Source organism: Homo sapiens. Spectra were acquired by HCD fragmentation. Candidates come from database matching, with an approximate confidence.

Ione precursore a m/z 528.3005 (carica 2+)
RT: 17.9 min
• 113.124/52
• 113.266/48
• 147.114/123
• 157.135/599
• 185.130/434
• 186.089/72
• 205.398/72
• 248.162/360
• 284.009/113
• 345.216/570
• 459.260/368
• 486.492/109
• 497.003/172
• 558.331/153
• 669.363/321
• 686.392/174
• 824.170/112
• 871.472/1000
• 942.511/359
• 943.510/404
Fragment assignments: 147.114 = y1; 157.135 = a2; 185.130 = b2; 186.089 = internal-GQ; 248.162 = y2; 345.216 = y3; 459.260 = y4; 558.331 = y5; 669.363 = y6-NH3; 686.392 = y6; 871.472 = y8; 942.511 = y9; 943.510 = y9 M+1
Peptide: LAGQQVNPTK
Confidence: 99%
Modified residues: none
Chemical formula: C45H78N14O15
Calculated mass: 1054.5771 Da
Precursor error: +8.8 ppm
Bonds covered: 8 of 9
Source protein: Checkpoint protein HUS1 (HUS1, O60921)
Order taken from the database: G3-Q4